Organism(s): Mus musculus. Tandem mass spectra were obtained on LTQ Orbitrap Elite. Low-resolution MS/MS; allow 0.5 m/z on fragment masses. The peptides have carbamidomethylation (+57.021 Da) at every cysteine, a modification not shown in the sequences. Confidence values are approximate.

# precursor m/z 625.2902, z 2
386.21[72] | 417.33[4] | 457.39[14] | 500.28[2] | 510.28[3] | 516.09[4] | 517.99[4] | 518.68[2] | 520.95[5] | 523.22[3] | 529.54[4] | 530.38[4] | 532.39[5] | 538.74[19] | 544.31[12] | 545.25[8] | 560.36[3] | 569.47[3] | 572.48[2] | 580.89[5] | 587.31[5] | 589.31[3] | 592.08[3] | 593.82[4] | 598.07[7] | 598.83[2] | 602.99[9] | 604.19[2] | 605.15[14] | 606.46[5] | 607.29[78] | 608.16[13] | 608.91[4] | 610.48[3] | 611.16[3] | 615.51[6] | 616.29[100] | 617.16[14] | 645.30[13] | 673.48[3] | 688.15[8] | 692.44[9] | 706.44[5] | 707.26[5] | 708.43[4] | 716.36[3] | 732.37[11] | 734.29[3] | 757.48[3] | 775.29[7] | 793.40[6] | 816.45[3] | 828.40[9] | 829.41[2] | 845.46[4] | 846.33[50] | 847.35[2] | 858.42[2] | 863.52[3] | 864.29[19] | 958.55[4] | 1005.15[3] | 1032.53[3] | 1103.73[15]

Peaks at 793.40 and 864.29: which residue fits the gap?
The interval measures 70.89 and matches alanine (A), residue mass 71.04.

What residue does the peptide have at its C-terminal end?
Residue: lysine (K).

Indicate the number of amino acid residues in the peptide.
12 amino acid residues.

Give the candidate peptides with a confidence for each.
(ac)-MTENSTSAPAAK, 0.99

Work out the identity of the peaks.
[(386.21, "y4+"), (457.39, "y5+"), (538.74, "y11++"), (544.31, "y6+"), (605.15, "b5+"), (616.29, "p-H2O++"), (645.30, "y7+"), (688.15, "b6-H2O+"), (732.37, "y8+"), (775.29, "b7-H2O+"), (793.40, "b7+"), (828.40, "y9-H2O+"), (846.33, "y9+"), (864.29, "b8+"), (1032.53, "b10+")]

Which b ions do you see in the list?
b5, b7, b8 and b10.

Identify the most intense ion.
The peak at m/z 616.29 is p-H2O++: the whole peptide after loss of water.

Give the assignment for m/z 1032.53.
The peak at m/z 1032.53 is assigned to b10+, which represents the first 10 residues (MTENSTSAPA), charge 1+.